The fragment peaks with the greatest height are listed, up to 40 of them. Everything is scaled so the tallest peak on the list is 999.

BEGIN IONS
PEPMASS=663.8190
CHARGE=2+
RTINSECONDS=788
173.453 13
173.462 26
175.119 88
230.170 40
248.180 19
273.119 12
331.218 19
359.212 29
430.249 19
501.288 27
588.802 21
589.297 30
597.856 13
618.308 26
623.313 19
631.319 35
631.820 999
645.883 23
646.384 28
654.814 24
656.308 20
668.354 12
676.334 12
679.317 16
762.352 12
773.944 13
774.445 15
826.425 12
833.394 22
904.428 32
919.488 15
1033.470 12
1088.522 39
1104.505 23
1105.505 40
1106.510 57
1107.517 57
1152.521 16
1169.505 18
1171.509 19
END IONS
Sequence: [TMT6plex]-EAAM[Oxidation]GQGFDR, probability 90%
Elemental formula: C52[13C]4H88N15[15N]O19S
Calculated mass: 1325.6237 Da
Error: -0.2 ppm
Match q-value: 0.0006
Protein match: Carnitine O-palmitoyltransferase 2, mitochondrial (CPT2, P23786)
Taxon: Homo sapiens
Observed mass: 1325.623 Da
Assignments: 631.820: precursor-CH4SO++ | 175.119: y(1) | 230.170: tag ion | 1088.522: b(9)-CH4SO | 904.428: y(9)-CH4SO | 359.212: b(1) | 501.288: b(3) | 654.814: precursor-H2O++ | 833.394: b(6) | 331.218: a(1) | 430.249: b(2) | 679.317: y(6) | 1152.521: b(9) | 826.425: b(7)-CH4SO | 762.352: y(7)-CH4SO | 273.119: y(2)-NH3

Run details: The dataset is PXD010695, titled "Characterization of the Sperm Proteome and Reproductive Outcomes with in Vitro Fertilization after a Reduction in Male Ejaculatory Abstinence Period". This one is from Homo sapiens. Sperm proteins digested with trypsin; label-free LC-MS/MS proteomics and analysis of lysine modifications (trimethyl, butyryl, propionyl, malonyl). Experimental condition: material: sperm from semen; clinical group: normal. The enzyme used for digestion was trypsin. Note that the data were acquired on Orbitrap Fusion with HCD fragmentation.